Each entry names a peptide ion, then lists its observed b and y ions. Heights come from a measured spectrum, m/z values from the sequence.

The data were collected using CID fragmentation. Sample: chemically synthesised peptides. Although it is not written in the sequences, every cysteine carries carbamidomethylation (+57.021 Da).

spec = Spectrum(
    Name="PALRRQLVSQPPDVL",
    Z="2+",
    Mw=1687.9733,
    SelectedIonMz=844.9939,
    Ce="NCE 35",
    mz=[1149.685, 779.447, 729.912, 722.442, 575.346, 540.303],
    intensity=[2, 2, 100, 2, 3, 9],
    annotation=["b10+", "b14++", "b13++", "b6+", "b10++", "y5+"]
)

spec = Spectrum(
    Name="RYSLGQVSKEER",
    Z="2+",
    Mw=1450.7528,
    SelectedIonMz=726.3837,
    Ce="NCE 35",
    mz=[1295.659, 1277.648, 1148.606, 1132.596, 1045.564, 1019.563, 932.480, 891.468, 875.458, 804.436, 747.400, 705.368, 648.331, 639.328, 577.309, 574.807, 566.801, 561.299, 520.288, 433.204, 407.204, 320.172, 304.162],
    intensity=[32, 49, 100, 24, 8, 32, 14, 16, 3, 24, 8, 19, 22, 11, 5, 8, 3, 8, 5, 5, 3, 5, 76],
    annotation=["y11+", "b11+", "b10+", "y10+", "y9+", "b9+", "y8+", "b8+", "y7+", "b7+", "y6+", "b6+", "y5+", "b11++", "b5+", "b10++", "y10++", "y4+", "b4+", "y3+", "b3+", "b2+", "y2+"]
)

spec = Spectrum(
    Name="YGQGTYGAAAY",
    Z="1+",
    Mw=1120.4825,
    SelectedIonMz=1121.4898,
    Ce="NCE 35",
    mz=[958.427, 940.416, 901.405, 869.379, 798.342, 773.346, 727.305, 716.325, 670.283, 615.277, 507.220, 406.172, 349.151],
    intensity=[5, 100, 10, 55, 21, 7, 5, 5, 17, 14, 2, 5, 2],
    annotation=["y10+", "b10+", "y9+", "b9+", "b8+", "y8+", "b7+", "y7+", "b6+", "y6+", "b5+", "b4+", "b3+"]
)

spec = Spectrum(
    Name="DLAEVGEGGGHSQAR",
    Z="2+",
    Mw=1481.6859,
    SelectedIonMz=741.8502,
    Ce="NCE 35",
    mz=[1308.582, 1254.582, 1237.544, 1183.545, 1109.486, 1054.502, 1022.454, 955.434, 898.413, 885.395, 828.373, 771.352, 769.370, 714.330, 712.349, 684.337, 655.327, 654.794, 627.795, 619.276, 598.306, 592.276, 585.288, 555.247, 528.266, 511.731, 478.221, 461.247, 449.710, 429.198, 385.189, 374.215, 300.155, 246.156, 229.118],
    intensity=[13, 3, 4, 6, 8, 38, 11, 100, 13, 3, 4, 7, 49, 34, 20, 39, 23, 7, 34, 14, 8, 13, 10, 6, 31, 15, 11, 18, 1, 25, 8, 13, 20, 3, 6],
    annotation=["b14+", "y13+", "b13+", "y12+", "b12+", "y11+", "b11+", "y10+", "y9+", "b10+", "b9+", "b8+", "y8+", "b7+", "y7+", "y14++", "y6+", "b14++", "y13++", "b13++", "y5+", "y12++", "b6+", "b12++", "b5+", "b11++", "y10++", "y4+", "y9++", "b4+", "y8++", "y3+", "b3+", "y2+", "b2+"]
)

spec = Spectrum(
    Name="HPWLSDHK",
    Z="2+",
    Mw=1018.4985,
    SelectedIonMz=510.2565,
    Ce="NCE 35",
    mz=[882.447, 873.400, 785.394, 736.341, 599.315, 486.231, 441.727, 437.204, 393.201, 284.172, 235.119, 147.113],
    intensity=[37, 37, 70, 93, 7, 7, 96, 100, 7, 89, 85, 4],
    annotation=["y7+", "b7+", "y6+", "b6+", "y5+", "y4+", "y7++", "b7++", "y6++", "y2+", "b2+", "y1+"]
)

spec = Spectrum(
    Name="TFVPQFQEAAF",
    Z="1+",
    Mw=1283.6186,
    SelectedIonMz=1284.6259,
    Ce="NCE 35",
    mz=[1119.547, 1048.510, 1036.510, 977.473, 937.441, 848.430, 720.372, 712.330, 565.262],
    intensity=[56, 25, 13, 11, 100, 5, 5, 4, 1],
    annotation=["b10+", "b9+", "y9+", "b8+", "y8+", "b7+", "b6+", "y6+", "y5+"]
)